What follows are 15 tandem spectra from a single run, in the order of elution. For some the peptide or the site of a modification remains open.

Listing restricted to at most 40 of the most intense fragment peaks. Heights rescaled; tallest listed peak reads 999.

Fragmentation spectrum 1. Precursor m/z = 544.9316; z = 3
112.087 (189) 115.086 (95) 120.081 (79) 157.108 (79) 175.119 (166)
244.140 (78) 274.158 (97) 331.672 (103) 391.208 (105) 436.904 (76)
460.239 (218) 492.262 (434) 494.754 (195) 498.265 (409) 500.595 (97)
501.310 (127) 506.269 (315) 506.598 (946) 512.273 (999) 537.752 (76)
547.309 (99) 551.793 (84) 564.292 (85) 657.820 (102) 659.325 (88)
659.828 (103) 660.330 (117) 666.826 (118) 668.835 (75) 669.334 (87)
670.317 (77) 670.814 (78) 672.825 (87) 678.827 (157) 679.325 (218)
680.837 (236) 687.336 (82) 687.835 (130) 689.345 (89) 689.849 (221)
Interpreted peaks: 175.119 [y1+ +R], 494.754 [b6++], 157.108 [y1-H2O+], 244.140 [y2-H3PO4+], 391.208 [y3-H3PO4+], 547.309 [y4-H3PO4+], 274.158 [y4-H3PO4++], 331.672 [y5-H3PO4++], 537.752 [y9-H3PO4++], 501.310 [b2-NH3+], 564.292 [b7-NH3++], 680.837 [b9-H3PO4++], 512.273 [prec-H3PO4+++], 112.087 [imm. R-NH3], 120.081 [imm. F]
Rank 1: (tmtpro)-RGPEEDRFS(ph)R, 0.99

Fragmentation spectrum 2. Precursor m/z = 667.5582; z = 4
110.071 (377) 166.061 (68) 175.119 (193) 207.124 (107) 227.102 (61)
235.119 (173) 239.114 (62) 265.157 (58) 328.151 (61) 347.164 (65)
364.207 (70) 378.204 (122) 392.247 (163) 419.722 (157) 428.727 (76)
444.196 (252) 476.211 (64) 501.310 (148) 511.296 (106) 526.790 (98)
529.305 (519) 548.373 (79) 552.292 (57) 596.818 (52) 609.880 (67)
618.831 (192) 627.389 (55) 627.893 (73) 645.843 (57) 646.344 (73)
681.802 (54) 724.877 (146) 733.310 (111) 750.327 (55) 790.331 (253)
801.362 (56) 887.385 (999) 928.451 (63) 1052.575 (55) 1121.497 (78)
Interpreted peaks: 175.119 [y1+ +R], 347.164 [y3+ +GD], 476.211 [y4+ +E], 733.310 [y7+ +GAE], 790.331 [y8+ +G], 887.385 [y9+ +P], 444.196 [y9++], 1121.497 [y11+ +PH], 392.247 [b1+ +(tmtpro)-S], 529.305 [b2+ +H], 265.157 [b2++], 378.204 [b4++ +PE], 681.802 [y14-H2O++], 750.327 [y15-H2O++], 511.296 [b2-H2O+], 419.722 [b5-H3PO4++], 1052.575 [b7-H3PO4+], 526.790 [b7-H3PO4++], 645.843 [b9-H3PO4++], 724.877 [b11-H3PO4++], 501.310 [a2+], 207.124 [int HP-CO], 227.102 [int PE], 235.119 [int HP], 239.114 [int TH], 110.071 [imm. H], 646.344 [b9-H3PO4++ 13C]
Rank 1: (tmtpro)-SHPET(ph)LTHTASPHPGGAEEGDR, 0.45; or (tmtpro)-SHPETLT(ph)HTASPHPGGAEEGDR, 0.20; or (tmtpro)-SHPETLTHT(ph)ASPHPGGAEEGDR, 0.15; or (tmtpro)-SHPETLTHTAS(ph)PHPGGAEEGDR, 0.15
Same sequence; the site is what is uncertain.

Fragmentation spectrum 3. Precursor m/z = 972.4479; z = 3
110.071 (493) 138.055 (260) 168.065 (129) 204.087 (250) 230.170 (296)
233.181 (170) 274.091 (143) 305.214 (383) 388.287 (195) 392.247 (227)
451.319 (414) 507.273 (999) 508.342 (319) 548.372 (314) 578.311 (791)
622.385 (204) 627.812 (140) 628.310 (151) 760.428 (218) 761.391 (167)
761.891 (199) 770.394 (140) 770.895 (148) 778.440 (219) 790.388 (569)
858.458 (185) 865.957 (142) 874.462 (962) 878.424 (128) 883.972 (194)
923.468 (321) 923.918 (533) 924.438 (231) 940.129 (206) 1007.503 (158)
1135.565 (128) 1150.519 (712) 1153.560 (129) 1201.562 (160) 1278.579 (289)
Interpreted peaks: 451.319 [y1+ +K(tmtpro)], 508.342 [y2+ +G], 622.385 [y3+ +N], 392.247 [b1+ +(tmtpro)-S], 507.273 [b2+ +D], 578.311 [b3+ +A], 790.388 [b5+ +PD], 1150.519 [b9+], 1278.579 [b10+ +Q], 778.440 [y5-H3PO4+], 1007.503 [y7-H3PO4+], 1135.565 [y8-H3PO4+], 770.394 [y12-H3PO4++], 110.071 [imm. H], 305.214 [intact tag], 770.895 [y12-H3PO4++ 13C]
Rank 1: (tmtpro)-SDAPDSTGDQPGLHQDNSS(ph)NGK(tmtpro), 0.60; or (tmtpro)-SDAPDSTGDQPGLHQDNS(ph)SNGK(tmtpro), 0.35
Same sequence; the site is what is uncertain.

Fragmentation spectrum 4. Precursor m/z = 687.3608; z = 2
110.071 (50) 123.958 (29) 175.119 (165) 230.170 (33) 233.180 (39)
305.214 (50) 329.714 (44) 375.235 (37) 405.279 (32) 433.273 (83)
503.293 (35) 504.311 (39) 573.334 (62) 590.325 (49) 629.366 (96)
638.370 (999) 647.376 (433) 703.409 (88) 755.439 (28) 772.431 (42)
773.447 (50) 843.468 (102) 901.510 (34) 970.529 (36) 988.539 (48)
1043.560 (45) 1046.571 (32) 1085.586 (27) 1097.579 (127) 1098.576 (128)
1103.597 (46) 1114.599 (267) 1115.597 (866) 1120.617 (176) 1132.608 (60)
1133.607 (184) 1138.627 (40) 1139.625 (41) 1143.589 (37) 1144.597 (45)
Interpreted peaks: 175.119 [y1+ +R], 375.235 [y3+ +SI], 503.293 [y4+ +Q], 590.325 [y5+ +S], 703.409 [y6+ +L], 433.273 [b1+ +(tmtpro)-Q], 504.311 [b2+ +A], 772.431 [y7-H3PO4+], 843.468 [y8-H3PO4+], 573.334 [b3-H3PO4+], 773.447 [b5-H3PO4+], 901.510 [b6-H3PO4+], 988.539 [b7-H3PO4+], 405.279 [a1+], 638.370 [prec-H3PO4++], 305.214 [intact tag]
Rank 1: (tmtpro)-QAS(ph)LSQSIR, 0.99

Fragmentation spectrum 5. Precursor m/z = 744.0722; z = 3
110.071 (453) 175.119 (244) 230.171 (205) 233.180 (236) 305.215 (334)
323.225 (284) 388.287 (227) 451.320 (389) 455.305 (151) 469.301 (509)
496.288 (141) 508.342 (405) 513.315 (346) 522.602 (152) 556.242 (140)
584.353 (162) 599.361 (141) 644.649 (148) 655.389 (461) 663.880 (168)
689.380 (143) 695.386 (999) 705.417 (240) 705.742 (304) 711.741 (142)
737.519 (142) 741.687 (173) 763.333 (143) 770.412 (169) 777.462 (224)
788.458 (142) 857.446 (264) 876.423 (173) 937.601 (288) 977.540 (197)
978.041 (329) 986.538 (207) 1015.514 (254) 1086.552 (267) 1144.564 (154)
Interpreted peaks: 451.320 [y1+ +K(tmtpro)], 508.342 [y2+ +G], 737.519 [b1+ +(tmtpro)-K(tmtpro)], 937.601 [b3+ +AE], 469.301 [b3++], 599.361 [b5++ +PY], 663.880 [b6++ +E], 705.417 [y4-H3PO4+], 305.215 [intact tag]
Rank 1: (tmtpro)-K(tmtpro)AEPYETS(ph)QGK(tmtpro), 0.90; or (tmtpro)-K(tmtpro)AEPYET(ph)SQGK(tmtpro), 0.10
Same sequence; the site is what is uncertain.

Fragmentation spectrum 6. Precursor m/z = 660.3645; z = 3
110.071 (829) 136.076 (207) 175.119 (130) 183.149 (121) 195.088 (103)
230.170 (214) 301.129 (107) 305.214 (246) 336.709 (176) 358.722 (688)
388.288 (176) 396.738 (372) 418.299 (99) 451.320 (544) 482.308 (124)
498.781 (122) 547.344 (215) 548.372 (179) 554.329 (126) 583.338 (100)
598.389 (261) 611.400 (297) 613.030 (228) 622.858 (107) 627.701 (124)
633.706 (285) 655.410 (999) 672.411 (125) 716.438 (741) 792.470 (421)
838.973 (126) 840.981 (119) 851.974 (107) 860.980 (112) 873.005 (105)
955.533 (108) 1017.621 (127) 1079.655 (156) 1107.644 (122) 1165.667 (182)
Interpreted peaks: 451.320 [y1+ +K(tmtpro)], 598.389 [y2+ +F], 655.410 [y3+ +G], 792.470 [y4+ +H], 396.738 [y4++], 955.533 [y5+ +Y], 1165.667 [y7+ +PL], 583.338 [y7++], 716.438 [b4-H3PO4+], 358.722 [b4-H3PO4++], 627.701 [prec-H3PO4+++], 195.088 [int HG], 301.129 [int YH], 110.071 [imm. H], 136.076 [imm. Y], 305.214 [intact tag]
Rank 1: (tmtpro)-RATT(ph)PLYHGFK(tmtpro), 0.98

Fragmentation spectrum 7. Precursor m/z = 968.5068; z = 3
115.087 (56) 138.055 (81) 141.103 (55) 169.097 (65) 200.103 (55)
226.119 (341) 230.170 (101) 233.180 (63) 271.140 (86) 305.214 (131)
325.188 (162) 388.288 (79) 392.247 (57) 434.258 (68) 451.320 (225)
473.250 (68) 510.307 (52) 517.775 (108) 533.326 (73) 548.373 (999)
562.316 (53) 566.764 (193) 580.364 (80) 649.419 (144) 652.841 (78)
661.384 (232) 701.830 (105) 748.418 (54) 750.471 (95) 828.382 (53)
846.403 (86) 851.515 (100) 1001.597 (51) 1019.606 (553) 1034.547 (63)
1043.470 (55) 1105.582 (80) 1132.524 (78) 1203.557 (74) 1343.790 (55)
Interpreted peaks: 451.320 [y1+ +K(tmtpro)], 548.373 [y2+ +P], 649.419 [y3+ +T], 750.471 [y4+ +T], 851.515 [y5+ +T], 1019.606 [y7+ +PA], 510.307 [y7++], 1343.790 [y10+ +PQV], 392.247 [b1+ +(tmtpro)-S], 1132.524 [b8+], 1203.557 [b9+ +A], 1001.597 [y7-H2O+], 562.316 [b3-H3PO4+], 661.384 [b4-H3PO4+], 748.418 [b5-H3PO4+], 828.382 [b5-H2O+], 1043.470 [b7-H2O+], 1034.547 [b8-H3PO4+], 1105.582 [b9-H3PO4+], 141.103 [int PA-CO], 169.097 [int PA], 200.103 [int QA], 226.119 [int PQ], 271.140 [int QAA], 325.188 [int PQV], 305.214 [intact tag]
Rank 1: (tmtpro)-STS(ph)VSSQAAQAASPQVPATTTPK(tmtpro), 0.65; or (tmtpro)-ST(ph)SVSSQAAQAASPQVPATTTPK(tmtpro), 0.25
Same sequence; the site is what is uncertain.

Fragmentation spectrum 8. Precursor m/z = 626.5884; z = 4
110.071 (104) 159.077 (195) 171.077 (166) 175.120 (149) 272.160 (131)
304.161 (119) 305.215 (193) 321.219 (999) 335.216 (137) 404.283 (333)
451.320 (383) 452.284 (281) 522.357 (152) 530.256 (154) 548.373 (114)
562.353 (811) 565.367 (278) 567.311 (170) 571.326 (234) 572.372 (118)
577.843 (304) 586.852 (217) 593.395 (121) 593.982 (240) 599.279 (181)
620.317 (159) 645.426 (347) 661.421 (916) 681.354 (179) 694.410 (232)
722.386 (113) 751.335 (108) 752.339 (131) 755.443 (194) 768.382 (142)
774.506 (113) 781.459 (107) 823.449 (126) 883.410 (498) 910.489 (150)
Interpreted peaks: 451.320 [y1+ +K(tmtpro)], 548.373 [y2+ +P], 645.426 [y3+ +P], 620.317 [y7++], 404.283 [b1+ +(tmtpro)-V], 562.353 [b3+ +SA], 661.421 [b4+ +V], 774.506 [b5+ +I], 571.326 [y7-H3PO4++], 722.386 [y10-H3PO4++], 305.215 [intact tag]
Rank 1: (tmtpro)-VSAVISTNSTPC(cam)RT(ph)PPK(tmtpro), 0.98

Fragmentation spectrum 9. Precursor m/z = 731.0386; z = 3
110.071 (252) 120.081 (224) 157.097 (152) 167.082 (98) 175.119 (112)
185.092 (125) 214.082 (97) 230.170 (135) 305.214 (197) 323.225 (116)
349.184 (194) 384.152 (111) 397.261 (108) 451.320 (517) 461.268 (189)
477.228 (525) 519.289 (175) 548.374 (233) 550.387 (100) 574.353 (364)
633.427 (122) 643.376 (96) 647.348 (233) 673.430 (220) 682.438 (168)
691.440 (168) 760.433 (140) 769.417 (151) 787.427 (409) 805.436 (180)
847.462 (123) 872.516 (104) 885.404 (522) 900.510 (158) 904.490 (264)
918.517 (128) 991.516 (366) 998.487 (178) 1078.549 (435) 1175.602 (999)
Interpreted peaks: 175.119 [y1+ +R], 349.184 [y3+ +SS], 519.289 [y5+ +AV], 647.348 [y6+ +Q], 760.433 [y7+ +L], 847.462 [y8+ +S], 904.490 [y9+ +G], 991.516 [y10+ +S], 1078.549 [y11+ +S], 1175.602 [y12+ +P], 461.268 [b2-H3PO4+], 574.353 [b3-H3PO4+], 805.436 [b6-H3PO4+], 885.404 [b6-H2O+], 918.517 [b7-H3PO4+], 998.487 [b7-H2O+], 157.097 [int PS-CO], 167.082 [int PS-H2O], 185.092 [int PS], 305.214 [intact tag]
Rank 1: (tmtpro)-SS(ph)ISGSLPSSGSLQAVSSR, 0.60; or (tmtpro)-S(ph)SISGSLPSSGSLQAVSSR, 0.30; or (tmtpro)-SSIS(ph)GSLPSSGSLQAVSSR, 0.05
Same sequence; the site is what is uncertain.

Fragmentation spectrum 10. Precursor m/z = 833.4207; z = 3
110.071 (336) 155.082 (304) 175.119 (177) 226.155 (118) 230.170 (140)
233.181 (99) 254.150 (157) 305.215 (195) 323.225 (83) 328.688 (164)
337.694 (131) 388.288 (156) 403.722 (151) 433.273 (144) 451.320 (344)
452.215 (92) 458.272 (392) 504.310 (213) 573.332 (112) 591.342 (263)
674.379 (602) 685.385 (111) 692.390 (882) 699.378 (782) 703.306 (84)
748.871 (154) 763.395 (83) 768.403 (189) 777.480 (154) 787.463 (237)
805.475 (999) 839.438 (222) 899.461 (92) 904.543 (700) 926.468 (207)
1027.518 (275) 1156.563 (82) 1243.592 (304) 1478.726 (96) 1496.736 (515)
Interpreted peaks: 175.119 [y1+ +R], 458.272 [y4+ +PSV], 699.378 [y7+ +PGS], 433.273 [b2+ +(tmtpro)-GA], 504.310 [b3+ +A], 591.342 [b4+ +S], 692.390 [b5+ +T], 805.475 [b6+ +L], 904.543 [b7+ +V], 768.403 [y8-H3PO4+], 839.438 [y9-H3PO4+], 926.468 [y10-H3PO4+], 1027.518 [y11-H3PO4+], 1156.563 [y12-H3PO4+], 1243.592 [y13-H3PO4+], 1496.736 [y16-H3PO4+], 748.871 [y16-H3PO4++], 573.332 [b4-H2O+], 674.379 [b5-H2O+], 787.463 [b6-H2O+], 777.480 [a6+], 155.082 [int PG], 254.150 [int VPG], 305.215 [intact tag]
Rank 1: (tmtpro)-GAASTLVPGVSETSAS(ph)PGSPSVR, 0.98

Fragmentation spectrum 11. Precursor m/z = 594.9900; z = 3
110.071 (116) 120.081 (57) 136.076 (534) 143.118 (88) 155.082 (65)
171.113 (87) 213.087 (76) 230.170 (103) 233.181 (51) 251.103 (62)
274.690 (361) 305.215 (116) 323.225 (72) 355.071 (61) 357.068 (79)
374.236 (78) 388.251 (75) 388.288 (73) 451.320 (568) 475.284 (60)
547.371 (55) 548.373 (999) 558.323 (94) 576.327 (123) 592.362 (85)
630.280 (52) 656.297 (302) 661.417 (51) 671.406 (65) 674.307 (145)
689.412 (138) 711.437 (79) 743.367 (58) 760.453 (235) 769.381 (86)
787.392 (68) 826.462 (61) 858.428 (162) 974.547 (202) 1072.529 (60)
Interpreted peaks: 451.320 [y1+ +K(tmtpro)], 548.373 [y2+ +P], 274.690 [y2++], 711.437 [y3+ +Y], 826.462 [y4+ +D], 674.307 [b3+ +(tmtpro)-S(ph)TT], 787.392 [b4+ +L], 858.428 [b5+ +A], 1072.529 [b7+ +VD], 475.284 [b2-H3PO4+], 576.327 [b3-H3PO4+], 656.297 [b3-H2O+], 689.412 [b4-H3PO4+], 769.381 [b4-H2O+], 760.453 [b5-H3PO4+], 974.547 [b7-H3PO4+], 143.118 [int AV-CO], 171.113 [int AV], 136.076 [imm. Y], 305.215 [intact tag]
Rank 1: (tmtpro)-S(ph)TTLAVDYPK(tmtpro), 0.85; or (tmtpro)-ST(ph)TLAVDYPK(tmtpro), 0.10
Same sequence; the site is what is uncertain.

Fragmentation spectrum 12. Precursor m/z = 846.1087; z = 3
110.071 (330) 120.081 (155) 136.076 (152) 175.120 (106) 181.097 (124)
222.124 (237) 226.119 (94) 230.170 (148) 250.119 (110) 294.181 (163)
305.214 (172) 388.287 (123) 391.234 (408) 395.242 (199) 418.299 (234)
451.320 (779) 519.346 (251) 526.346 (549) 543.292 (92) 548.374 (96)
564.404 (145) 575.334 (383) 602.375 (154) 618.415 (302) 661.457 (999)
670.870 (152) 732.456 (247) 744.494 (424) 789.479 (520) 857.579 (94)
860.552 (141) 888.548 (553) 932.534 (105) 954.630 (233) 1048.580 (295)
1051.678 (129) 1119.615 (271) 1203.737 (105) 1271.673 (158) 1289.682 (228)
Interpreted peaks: 451.320 [y1+ +K(tmtpro)], 564.404 [y2+ +I], 661.457 [y3+ +P], 575.334 [y7++], 418.299 [b1+ +(tmtpro)-L], 519.346 [b2+ +T], 618.415 [b3+ +V], 732.456 [b4+ +N], 789.479 [b5+ +G], 888.548 [b6+ +V], 1048.580 [b7+ +C(cam)], 1119.615 [b8+ +A], 744.494 [y4-H3PO4+], 857.579 [y5-H3PO4+], 954.630 [y6-H3PO4+], 1051.678 [y7-H3PO4+], 526.346 [y7-H3PO4++], 1289.682 [b10-H3PO4+], 860.552 [a6+], 305.214 [intact tag]
Rank 1: (tmtpro)-LTVNGVC(cam)AST(ph)PPLT(ph)PIK(tmtpro), 0.50; or (tmtpro)-LTVNGVC(cam)AS(ph)TPPLT(ph)PIK(tmtpro), 0.50
Same sequence; the site is what is uncertain.

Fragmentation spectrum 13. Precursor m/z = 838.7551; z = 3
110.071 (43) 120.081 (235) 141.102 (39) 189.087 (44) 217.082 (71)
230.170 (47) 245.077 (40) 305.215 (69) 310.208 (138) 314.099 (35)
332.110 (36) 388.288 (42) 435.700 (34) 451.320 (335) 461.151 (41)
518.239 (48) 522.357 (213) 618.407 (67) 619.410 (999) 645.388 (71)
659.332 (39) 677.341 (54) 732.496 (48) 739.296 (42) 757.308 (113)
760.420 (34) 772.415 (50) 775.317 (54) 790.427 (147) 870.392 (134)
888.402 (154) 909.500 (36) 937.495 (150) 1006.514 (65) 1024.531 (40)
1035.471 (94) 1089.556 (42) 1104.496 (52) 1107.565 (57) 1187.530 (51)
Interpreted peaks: 451.320 [y1+ +K(tmtpro)], 522.357 [y2+ +A], 619.410 [y3+ +P], 310.208 [y3++], 732.496 [y4+ +I], 775.317 [b4+], 888.402 [b5+ +L], 1035.471 [b6+ +F], 677.341 [b4-H3PO4+], 757.308 [b4-H2O+], 790.427 [b5-H3PO4+], 870.392 [b5-H2O+], 937.495 [b6-H3PO4+], 1024.531 [b7-H3PO4+], 1104.496 [b7-H2O+], 189.087 [int ST], 217.082 [int DT], 245.077 [int DE], 314.099 [int DTD-H2O], 332.110 [int DTD], 461.151 [int DTDE], 120.081 [imm. F], 305.215 [intact tag]
Rank 1: (tmtpro)-S(ph)DSTLFSTVDTDEIPAK(tmtpro), 0.50; or (tmtpro)-SDS(ph)TLFSTVDTDEIPAK(tmtpro), 0.45
Same sequence; the site is what is uncertain.

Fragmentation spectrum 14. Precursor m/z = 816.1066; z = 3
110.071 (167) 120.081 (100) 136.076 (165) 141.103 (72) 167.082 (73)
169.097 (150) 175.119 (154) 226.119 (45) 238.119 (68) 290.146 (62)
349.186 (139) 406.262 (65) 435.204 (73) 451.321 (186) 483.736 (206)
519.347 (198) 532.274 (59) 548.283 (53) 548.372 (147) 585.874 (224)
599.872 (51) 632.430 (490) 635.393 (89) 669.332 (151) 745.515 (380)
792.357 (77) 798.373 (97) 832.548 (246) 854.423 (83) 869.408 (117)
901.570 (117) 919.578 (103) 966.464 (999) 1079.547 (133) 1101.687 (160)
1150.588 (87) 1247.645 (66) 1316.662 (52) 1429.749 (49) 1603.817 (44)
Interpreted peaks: 175.119 [y1+ +R], 290.146 [y2+ +D], 532.274 [y4+ +LE], 669.332 [y5+ +H], 798.373 [y6+ +E], 869.408 [y7+ +A], 966.464 [y8+ +P], 483.736 [y8++], 1079.547 [y9+ +L], 1150.588 [y10+ +A], 1247.645 [y11+ +P], 406.262 [b1+ +(tmtpro)-T], 519.347 [b2+ +L], 632.430 [b3+ +L], 745.515 [b4+ +I], 832.548 [b5+ +S], 919.578 [b6+ +S], 1316.662 [y12-H3PO4+], 1429.749 [y13-H3PO4+], 1603.817 [y15-H3PO4+], 901.570 [b6-H2O+], 1101.687 [b8-H3PO4+], 141.103 [int PA-CO], 169.097 [int PA], 548.283 [int PAEHL], 110.071 [imm. H]
Rank 1: (tmtpro)-TLLISSLS(ph)PALPAEHLEDR, 0.90

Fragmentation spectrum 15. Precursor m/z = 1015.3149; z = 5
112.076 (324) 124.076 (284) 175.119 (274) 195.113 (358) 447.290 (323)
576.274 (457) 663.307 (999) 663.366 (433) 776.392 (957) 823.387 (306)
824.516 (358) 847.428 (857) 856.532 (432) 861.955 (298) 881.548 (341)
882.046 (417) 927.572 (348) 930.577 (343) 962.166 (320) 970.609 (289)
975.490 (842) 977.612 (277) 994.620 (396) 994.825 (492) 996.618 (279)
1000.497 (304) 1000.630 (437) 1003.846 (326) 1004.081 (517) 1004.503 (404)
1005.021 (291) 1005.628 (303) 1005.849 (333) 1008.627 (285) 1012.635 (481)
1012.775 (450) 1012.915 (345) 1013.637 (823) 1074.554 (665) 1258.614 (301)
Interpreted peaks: 175.119 [y1+ +R], 576.274 [y5+], 663.307 [y6+ +S], 776.392 [y7+ +I], 847.428 [y8+ +A], 975.490 [y9+ +Q], 1074.554 [y10+ +V], 447.290 [b2+ +(tmtpro)-AA], 663.366 [b4+ +SE], 994.825 [b20+++]
Rank 1: (tmtpro)-AASEQQADTSGGDS(ph)PK(tmtpro)DESK(tmtpro)PPFSYAQLIVQAISSAQDR, 0.35; or (tmtpro)-AASEQQADTS(ph)GGDSPK(tmtpro)DESK(tmtpro)PPFSYAQLIVQAISSAQDR, 0.10; or (tmtpro)-AASEQQADT(ph)SGGDSPK(tmtpro)DESK(tmtpro)PPFSYAQLIVQAISSAQDR, 0.10; or (tmtpro)-AASEQQADTSGGDSPK(tmtpro)DESK(tmtpro)PPFSY(ph)AQLIVQAISSAQDR, 0.10
Same sequence; the site is what is uncertain.

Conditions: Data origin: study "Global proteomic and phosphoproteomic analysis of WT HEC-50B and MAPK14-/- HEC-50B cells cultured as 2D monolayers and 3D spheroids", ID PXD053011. The sample is from Homo sapiens. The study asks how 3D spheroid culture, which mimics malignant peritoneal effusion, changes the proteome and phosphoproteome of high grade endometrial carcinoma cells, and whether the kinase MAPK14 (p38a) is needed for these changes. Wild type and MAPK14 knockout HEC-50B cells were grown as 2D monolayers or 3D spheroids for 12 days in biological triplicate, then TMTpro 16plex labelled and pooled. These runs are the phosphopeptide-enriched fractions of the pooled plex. Experimental condition: strain: HEC-50B; material: cells; time: 12 days culture; extract: phosphopeptides (Fe-NTA enrichment); mixed conditions: wild type and MAPK14 knockout, 2D monolayer and 3D spheroid; fraction: 4. The protease used was trypsin. The instrument was Orbitrap Exploris 480, and the fragmentation method was HCD.